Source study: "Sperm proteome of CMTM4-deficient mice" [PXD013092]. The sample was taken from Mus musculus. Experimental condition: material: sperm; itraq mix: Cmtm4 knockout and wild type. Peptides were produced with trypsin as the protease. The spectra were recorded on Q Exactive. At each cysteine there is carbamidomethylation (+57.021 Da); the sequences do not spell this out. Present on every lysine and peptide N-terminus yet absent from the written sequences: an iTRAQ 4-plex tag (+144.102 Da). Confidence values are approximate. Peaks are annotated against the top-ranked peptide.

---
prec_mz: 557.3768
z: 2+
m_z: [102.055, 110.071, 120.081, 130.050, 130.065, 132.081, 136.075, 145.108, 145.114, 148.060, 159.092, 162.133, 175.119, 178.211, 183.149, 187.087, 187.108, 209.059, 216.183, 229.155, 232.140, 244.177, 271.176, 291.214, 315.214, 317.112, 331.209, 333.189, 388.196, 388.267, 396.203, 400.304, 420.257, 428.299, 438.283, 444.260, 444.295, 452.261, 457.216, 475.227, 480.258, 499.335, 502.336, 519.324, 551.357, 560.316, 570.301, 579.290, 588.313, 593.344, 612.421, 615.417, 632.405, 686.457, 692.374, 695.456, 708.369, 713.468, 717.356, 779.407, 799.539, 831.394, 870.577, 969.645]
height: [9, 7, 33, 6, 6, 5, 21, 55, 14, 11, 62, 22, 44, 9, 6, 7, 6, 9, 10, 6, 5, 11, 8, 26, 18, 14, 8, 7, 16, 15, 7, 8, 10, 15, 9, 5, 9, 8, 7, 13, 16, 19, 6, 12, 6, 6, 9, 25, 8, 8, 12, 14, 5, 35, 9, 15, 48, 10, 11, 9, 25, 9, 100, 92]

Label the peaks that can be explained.
145.108 is whole tag | 175.119 is y1 | 216.183 is a1 | 244.177 is b1 | 271.176 is y2-NH3 | 315.214 is b2 | 400.304 is a3 | 428.299 is b3 | 499.335 is b4 | 502.336 is y4 | 612.421 is b5 | 615.417 is y5 | 686.457 is y6 | 695.456 is b6-H2O | 713.468 is b6 | 799.539 is y7 | 870.577 is y8

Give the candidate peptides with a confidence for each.
VALALTLLR 99%